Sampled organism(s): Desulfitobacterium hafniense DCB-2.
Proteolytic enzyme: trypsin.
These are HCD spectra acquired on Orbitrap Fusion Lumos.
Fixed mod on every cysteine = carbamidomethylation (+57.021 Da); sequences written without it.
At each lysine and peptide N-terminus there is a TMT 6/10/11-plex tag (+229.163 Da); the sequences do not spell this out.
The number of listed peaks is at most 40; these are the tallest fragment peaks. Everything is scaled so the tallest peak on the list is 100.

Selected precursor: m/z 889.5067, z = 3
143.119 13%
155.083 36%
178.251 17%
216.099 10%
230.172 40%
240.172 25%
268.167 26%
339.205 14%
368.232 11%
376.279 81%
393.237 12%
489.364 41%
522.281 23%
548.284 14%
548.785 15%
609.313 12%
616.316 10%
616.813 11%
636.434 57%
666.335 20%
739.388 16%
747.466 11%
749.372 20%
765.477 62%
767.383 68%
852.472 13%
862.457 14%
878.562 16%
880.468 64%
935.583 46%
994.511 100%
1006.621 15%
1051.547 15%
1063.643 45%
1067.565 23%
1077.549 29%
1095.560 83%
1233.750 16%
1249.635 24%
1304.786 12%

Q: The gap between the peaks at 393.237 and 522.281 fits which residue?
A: Gap 129.044: glutamate (E), residue mass 129.043.

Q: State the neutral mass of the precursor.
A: The calculation (m/z − 1.00728) × 3 returns 2665.498 Da.

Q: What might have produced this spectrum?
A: YESGTLNTPGIAGLGAGIEFIK
Reliability: 0.99

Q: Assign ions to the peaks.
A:
* 155.083 = internal-PG
* 216.099 = internal-NT
* 230.172 = tag ion
* 268.167 = internal-PGI
* 339.205 = internal-PGIA
* 376.279 = y1
* 393.237 = b1
* 489.364 = y2
* 522.281 = b2
* 609.313 = b3
* 636.434 = y3
* 666.335 = b4
* 739.388 = a5
* 747.466 = y4-H2O
* 749.372 = b5-H2O
* 765.477 = y4
* 767.383 = b5
* 852.472 = a6
* 862.457 = b6-H2O
* 878.562 = y5
* 880.468 = b6
* 935.583 = y6
* 994.511 = b7
* 1006.621 = y7
* 1063.643 = y8
* 1067.565 = a8
* 1077.549 = b8-H2O
* 1095.560 = b8
* 1233.750 = y10
* 1249.635 = b10
* 1304.786 = y11

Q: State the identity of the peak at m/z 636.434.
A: What appears at m/z 636.434 is y3, namely the last 3 residues (FIK), charge 1+.

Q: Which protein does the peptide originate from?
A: cysteine desulfurase (Dhaf_1038, B8FZM4), residues 243 to 264.

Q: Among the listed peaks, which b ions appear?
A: b1, b2, b3, b4, b5, b6, b7, b8 and b10.